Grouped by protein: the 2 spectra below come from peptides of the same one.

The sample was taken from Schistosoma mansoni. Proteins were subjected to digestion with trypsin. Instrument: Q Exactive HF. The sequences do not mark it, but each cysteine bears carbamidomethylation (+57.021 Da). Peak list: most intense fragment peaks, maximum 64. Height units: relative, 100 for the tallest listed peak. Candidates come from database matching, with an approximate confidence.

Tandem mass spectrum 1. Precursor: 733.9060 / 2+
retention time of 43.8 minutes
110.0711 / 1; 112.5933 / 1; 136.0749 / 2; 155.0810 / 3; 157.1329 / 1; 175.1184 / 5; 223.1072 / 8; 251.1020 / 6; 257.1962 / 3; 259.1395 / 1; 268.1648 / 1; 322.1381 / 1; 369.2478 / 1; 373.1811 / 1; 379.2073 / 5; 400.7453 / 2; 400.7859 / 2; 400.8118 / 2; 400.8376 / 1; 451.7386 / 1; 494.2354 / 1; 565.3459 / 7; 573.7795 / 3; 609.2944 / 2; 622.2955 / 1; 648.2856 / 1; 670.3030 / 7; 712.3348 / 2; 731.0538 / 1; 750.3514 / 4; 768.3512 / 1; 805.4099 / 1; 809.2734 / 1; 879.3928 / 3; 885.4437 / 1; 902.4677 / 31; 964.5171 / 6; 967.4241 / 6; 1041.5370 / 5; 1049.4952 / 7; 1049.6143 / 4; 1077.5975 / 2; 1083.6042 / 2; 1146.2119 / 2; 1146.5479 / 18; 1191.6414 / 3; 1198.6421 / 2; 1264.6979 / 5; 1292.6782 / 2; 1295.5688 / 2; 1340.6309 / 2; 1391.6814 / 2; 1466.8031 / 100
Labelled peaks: 175.1184 y1 | 259.1395 y2-NH3 | 268.1648 a3 | 373.1811 y3-NH3 | 451.7386 y8++ | 565.3459 b5 | 805.4099 y7 | 885.4437 y8-NH3 | 902.4677 y8 | 964.5171 b9 | 1041.5370 y9-NH3 | 1077.5975 b10 | 1191.6414 b11 | 1264.6979 a12 | 1292.6782 b12 | 1466.8031 parent
Candidate: [Gln->pyro-Glu]-QIAIRPTSNINTR - high, 99%
Looks chimeric with: SYAPGLEQQDGFR (2+), giving 251.1020 b2 | 322.1381 b3 | 379.2073 y3 | 494.2354 y4 | 622.2955 y5 | 750.3514 y6 | 879.3928 y7 | 1049.4952 y9 | 1146.5479 y10

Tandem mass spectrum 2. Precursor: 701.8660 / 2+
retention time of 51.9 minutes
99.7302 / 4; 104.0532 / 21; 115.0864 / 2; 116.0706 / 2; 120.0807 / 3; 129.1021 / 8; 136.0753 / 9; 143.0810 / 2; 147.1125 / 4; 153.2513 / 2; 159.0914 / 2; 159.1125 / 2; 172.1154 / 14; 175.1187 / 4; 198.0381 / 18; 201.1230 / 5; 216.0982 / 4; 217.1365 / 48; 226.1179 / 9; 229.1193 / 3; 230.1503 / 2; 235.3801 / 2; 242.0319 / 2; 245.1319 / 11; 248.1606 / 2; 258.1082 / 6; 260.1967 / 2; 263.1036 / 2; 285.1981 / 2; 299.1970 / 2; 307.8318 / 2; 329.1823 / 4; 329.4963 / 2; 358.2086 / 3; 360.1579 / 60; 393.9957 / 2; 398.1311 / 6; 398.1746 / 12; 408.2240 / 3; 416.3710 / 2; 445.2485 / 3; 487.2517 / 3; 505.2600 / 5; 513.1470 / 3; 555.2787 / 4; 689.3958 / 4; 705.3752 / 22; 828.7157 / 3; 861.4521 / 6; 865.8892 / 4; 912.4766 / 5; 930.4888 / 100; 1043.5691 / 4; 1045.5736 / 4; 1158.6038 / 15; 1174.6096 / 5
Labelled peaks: 104.0532 imm M | 129.1021 y1-H2O | 147.1125 y1 | 201.1230 int(SI) | 216.0982 int(QS) | 217.1365 a2 | 226.1179 int(PQ) | 229.1193 int(ID) | 230.1503 y2-H2O | 245.1319 b2 | 248.1606 y2 | 258.1082 int(EQ) | 329.1823 int(QSI) | 358.2086 y3-H2O | 360.1579 b3 | 487.2517 y4-H2O | 505.2600 y4 | 555.2787 int(PQSIE) | 705.3752 y6 | 912.4766 y8-H2O | 930.4888 y8 | 1043.5691 y9 | 1158.6038 y10
Candidate: MIDLPQSIEQTK - high, 99%

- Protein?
  SHSP domain-containing protein (A0A5K4F2Q3).

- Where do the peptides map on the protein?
  MIDLPQSIEQTK (187-198), QIAIRPTSNINTR (230-242).

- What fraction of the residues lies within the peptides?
  The coverage comes to 25 of 350 residues, or 7%.